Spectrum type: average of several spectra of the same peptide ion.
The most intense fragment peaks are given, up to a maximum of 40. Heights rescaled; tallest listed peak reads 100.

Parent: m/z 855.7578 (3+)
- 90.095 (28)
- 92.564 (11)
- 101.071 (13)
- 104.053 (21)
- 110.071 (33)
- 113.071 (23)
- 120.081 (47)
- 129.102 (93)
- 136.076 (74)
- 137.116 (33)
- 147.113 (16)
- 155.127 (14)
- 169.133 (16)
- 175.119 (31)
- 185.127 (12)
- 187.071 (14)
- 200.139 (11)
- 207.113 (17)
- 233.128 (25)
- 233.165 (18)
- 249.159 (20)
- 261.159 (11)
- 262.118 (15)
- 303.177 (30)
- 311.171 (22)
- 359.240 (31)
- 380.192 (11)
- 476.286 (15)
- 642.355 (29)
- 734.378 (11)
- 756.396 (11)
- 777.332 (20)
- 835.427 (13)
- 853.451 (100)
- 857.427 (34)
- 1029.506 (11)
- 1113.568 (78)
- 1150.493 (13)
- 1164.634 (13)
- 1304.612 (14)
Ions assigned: 175.119 = y1, 359.240 = y3, 642.355 = y6, 756.396 = y7, 853.451 = y8, 1113.568 = y10, 476.286 = b4, 207.113 = a2, 380.192 = internal PNPA, 101.071 = imm. Q, 104.053 = imm. M, 136.076 = imm. Y
Rank 1: YAKLQKNECQVM[Oxidation]PYPNPADIAR
Match probability: 90%
Cleavages seen: 7 of 21
Source protein: Dipeptide-binding protein (dppA, P23847)
Taxon: Escherichia coli
Residues the ladder does not order: Y1-L4, Q5-M12, P13-Y14, P17-D19, I20-A21

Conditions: Sample species: Escherichia coli. Frag. method: HCD.